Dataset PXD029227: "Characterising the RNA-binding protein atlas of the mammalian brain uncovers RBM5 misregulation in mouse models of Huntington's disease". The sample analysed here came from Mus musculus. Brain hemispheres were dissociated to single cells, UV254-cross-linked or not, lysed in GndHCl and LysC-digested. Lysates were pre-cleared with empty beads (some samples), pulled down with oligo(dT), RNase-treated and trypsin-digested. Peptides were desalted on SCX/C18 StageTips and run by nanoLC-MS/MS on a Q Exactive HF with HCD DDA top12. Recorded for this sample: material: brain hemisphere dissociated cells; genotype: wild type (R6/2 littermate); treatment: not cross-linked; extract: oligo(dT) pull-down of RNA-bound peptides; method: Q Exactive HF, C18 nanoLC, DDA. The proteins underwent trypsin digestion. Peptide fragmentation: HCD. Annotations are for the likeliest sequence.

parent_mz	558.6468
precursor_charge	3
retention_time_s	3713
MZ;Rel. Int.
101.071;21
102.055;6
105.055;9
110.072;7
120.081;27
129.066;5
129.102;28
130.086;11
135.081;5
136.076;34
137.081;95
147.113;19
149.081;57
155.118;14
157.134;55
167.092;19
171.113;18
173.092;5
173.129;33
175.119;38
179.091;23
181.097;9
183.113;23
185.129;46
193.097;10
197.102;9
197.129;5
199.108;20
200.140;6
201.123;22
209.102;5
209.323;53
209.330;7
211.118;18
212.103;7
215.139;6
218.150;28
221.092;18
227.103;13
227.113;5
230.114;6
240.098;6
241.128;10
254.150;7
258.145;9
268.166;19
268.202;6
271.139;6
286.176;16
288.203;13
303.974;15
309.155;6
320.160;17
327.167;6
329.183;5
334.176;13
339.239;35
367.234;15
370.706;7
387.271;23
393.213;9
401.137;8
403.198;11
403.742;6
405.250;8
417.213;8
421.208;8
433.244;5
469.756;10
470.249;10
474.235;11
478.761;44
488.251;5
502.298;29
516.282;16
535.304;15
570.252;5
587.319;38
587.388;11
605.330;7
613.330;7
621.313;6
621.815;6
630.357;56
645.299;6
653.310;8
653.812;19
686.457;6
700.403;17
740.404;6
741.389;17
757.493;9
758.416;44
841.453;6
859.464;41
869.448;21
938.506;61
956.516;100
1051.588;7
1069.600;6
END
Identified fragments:
956.52,y8+
938.51,y8-H2O+
630.36,y5+
157.13,a2+
185.13,b2+
478.76,y8++
758.42,y6+
859.46,y7+
175.12,y1+
587.32,b6-H2O+
136.08,Y immonium
173.13,TV-CO internal
502.30,y4+
387.27,y3+
183.11,TV-H2O internal
201.12,TV internal
101.07,Q immonium
199.11,PT internal
268.17,b3-H2O+
171.11,PT-CO internal
221.09,GY internal
700.40,b7-H2O+
741.39,y6-NH3+
320.16,VGY internal
286.18,b3+
367.23,b4-H2O+
535.30,y9++
288.20,y2+
334.18,GYL internal
470.25,y8-NH3++
469.76,y8-H2O++
193.10,GY-CO internal
181.10,PT-H2O internal
258.15,TVG internal
421.21,TVGY internal
605.33,b6+
613.33,y5-NH3+
370.71,y6-H2O++
212.10,TQ-H2O internal
1051.59,y9-H2O+
1069.60,y9+
841.45,y7-H2O+
230.11,TQ internal
740.40,y6-H2O+
309.16,PTQ-H2O internal
327.17,PTQ internal
173.09,AT internal
570.25,PTQQD internal
433.24,VGYL internal
329.18,ATVG internal
Assignment: IATVGYLPTQQDVLR (prob. 99%)
Modified residues: none
Precursor error: +2.2 ppm
Explained intensity: 59%
Backbone bonds with an ion: 11 of 14
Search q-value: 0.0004
Species: Mus musculus
Stretches of unproven order: I1-A2, V4-Y6